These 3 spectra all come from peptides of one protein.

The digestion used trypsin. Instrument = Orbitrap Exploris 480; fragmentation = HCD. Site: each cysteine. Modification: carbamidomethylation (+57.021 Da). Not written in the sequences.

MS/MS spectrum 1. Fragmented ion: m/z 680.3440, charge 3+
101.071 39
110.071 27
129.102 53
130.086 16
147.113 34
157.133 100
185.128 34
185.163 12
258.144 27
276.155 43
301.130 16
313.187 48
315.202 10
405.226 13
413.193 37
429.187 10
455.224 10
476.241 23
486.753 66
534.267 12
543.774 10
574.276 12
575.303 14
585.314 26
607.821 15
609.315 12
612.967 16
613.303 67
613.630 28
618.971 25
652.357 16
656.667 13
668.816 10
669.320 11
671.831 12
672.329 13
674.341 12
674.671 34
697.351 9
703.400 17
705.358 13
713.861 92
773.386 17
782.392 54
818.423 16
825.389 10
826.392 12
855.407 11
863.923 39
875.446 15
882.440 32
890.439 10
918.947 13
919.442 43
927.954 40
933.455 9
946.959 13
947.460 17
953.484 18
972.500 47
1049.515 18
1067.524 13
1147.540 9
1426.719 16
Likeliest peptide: AIQYHPDKNPGDKVAEEK - near certain, 99%
Labelled peaks: 157.133 a2; 713.861 y13 2+; 613.303 b5; 486.753 y9 2+; 782.392 b14 2+; 129.102 y1-H2O; 313.187 b3; 972.500 y9; 919.442 y16-NH3 2+; 276.155 y2; 927.954 y16 2+; 863.923 y15 2+; 101.071 imm(Q); 413.193 b7 2+; 185.128 b2; 674.671 precursor-NH3 3+; 147.113 y1; 882.440 b16 2+; 110.071 imm(H); 258.144 y2-H2O; 585.314 a5; 618.971 y16 3+; 953.484 b8; 1049.515 b9-H2O; 773.386 b14-H2O 2+; 947.460 b17 2+ iso1; 703.400 y6; 130.086 y1-NH3; 1426.719 y13; 301.130 internal-YH; 818.423 y7; 607.821 y11 2+; 875.446 y8; 575.303 y5; 918.947 y16-H2O 2+; 656.667 y17 3+; 946.959 b17 2+; 1067.524 b9; 674.341 precursor-H2O 3+; 534.267 b9 2+; 574.276 b10-NH3 2+; 669.320 b12 2+ iso1; 855.407 y15-NH3 2+; 429.187 internal-QYH; 455.224 internal-PDKN; 543.774 y10 2+; 825.389 b7; 668.816 b12 2+

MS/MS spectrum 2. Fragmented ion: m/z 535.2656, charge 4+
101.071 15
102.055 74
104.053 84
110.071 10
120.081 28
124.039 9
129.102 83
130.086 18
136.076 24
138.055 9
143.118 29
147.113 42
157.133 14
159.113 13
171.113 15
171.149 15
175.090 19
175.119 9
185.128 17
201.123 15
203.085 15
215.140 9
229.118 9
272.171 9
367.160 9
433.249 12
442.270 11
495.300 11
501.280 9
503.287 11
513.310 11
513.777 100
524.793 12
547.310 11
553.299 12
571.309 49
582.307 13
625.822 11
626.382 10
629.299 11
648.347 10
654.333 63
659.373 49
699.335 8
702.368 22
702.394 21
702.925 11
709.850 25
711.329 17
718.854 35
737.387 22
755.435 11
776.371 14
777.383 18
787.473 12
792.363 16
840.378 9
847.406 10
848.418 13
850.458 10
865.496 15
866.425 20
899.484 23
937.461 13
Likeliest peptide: KALEEMEGSDNFKPNTSIK - near certain, 99%
Labelled peaks: 104.053 imm(M); 129.102 y1-H2O; 102.055 imm(E); 654.333 y12 2+; 659.373 y6; 571.309 b5; 147.113 y1; 718.854 y13 2+; 120.081 imm(F); 709.850 y13-H2O 2+; 130.086 y1-NH3; 582.307 y10 2+; 553.299 b5-H2O; 524.793 y9 2+; 787.473 y7; 442.270 b4; 625.822 y11 2+; 840.378 y15-NH3 2+

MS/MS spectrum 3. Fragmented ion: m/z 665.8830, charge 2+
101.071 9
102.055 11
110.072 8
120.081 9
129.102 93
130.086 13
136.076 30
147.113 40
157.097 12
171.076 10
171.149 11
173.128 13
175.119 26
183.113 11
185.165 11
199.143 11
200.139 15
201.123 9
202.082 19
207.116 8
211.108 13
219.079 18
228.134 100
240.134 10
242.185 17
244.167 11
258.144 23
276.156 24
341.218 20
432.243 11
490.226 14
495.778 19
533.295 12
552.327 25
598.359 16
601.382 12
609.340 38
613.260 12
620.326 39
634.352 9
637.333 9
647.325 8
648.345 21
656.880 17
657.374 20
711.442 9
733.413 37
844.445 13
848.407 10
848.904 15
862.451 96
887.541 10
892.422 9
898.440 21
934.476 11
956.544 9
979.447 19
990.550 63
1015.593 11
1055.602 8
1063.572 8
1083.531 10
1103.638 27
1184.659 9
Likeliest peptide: LNLKEISTGVEK - near certain, 99%
Labelled peaks: 228.134 b2; 862.451 y8; 129.102 y1-H2O; 990.550 y9; 147.113 y1; 620.326 y6; 609.340 y11 2+; 733.413 y7; 1103.638 y10; 552.327 y10 2+; 276.156 y2; 258.144 y2-H2O; 341.218 b3; 657.374 precursor-NH3 2+; 495.778 y9 2+; 242.185 internal-LK; 656.880 precursor-H2O 2+; 598.359 b5; 200.139 a2; 844.445 y8-H2O; 130.086 y1-NH3; 211.108 b2-NH3; 173.128 internal-IS-CO; 157.097 internal-GV; 533.295 y5; 432.243 y4; 183.113 internal-IS-H2O; 102.055 imm(E); 201.123 internal-IS; 1184.659 b11; 711.442 b6; 956.544 b9; 1055.602 b10

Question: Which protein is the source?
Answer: Chaperone protein DnaJ (dnaJ, A0A412XUR8, Bacteroides intestinalis).

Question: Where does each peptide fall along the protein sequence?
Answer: AIQYHPDKNPGDKVAEEK (29-46), LNLKEISTGVEK (143-154), KALEEMEGSDNFKPNTSIK (363-381).

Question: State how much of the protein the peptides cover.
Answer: The covered part amounts to 49 of 393 residues (12%).